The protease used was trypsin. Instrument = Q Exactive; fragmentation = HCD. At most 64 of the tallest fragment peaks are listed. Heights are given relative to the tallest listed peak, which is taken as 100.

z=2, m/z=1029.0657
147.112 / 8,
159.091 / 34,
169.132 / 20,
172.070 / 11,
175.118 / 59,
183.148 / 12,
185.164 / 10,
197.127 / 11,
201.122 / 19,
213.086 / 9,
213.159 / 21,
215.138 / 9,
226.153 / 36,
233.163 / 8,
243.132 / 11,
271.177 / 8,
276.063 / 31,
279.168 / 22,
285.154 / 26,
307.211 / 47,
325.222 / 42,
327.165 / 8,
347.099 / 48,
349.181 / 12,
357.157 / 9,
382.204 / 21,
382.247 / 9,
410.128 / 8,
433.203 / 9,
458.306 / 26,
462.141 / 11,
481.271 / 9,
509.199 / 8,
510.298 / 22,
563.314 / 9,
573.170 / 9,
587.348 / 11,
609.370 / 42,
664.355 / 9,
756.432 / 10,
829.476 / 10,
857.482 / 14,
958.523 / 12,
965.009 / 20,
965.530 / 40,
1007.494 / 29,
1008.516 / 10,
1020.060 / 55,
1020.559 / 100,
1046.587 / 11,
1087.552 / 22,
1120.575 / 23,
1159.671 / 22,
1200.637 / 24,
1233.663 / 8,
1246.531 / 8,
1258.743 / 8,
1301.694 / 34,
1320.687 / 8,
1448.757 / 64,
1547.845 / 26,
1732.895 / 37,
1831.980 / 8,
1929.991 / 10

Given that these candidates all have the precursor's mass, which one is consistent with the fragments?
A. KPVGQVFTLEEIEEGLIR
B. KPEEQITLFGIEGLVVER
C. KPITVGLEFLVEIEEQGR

A
How many b and y ions does each candidate match? 20 for A, 4 for B and 4 for C.

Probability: 99%
Assignments: 175.118 y1, 458.306 y4, 587.348 y5, 829.476 y7, 958.523 y8, 1087.552 y9, 1200.637 y10, 1301.694 y11, 1448.757 y12, 1547.845 y13, 1732.895 y15, 1831.980 y16, 965.009 y17 2+, 226.153 b2, 325.222 b3, 382.247 b4, 510.298 b5, 609.370 b6, 756.432 b7, 857.482 b8, 271.177 y2-NH3, 307.211 b3-H2O, 1020.060 precursor-H2O 2+, 1020.559 precursor-NH3 2+, 169.132 internal PV-CO, 197.127 internal PV, 215.138 internal TL, 243.132 internal LE, 285.154 internal VGQ, 382.204 internal PVGQ, 481.271 internal PVGQV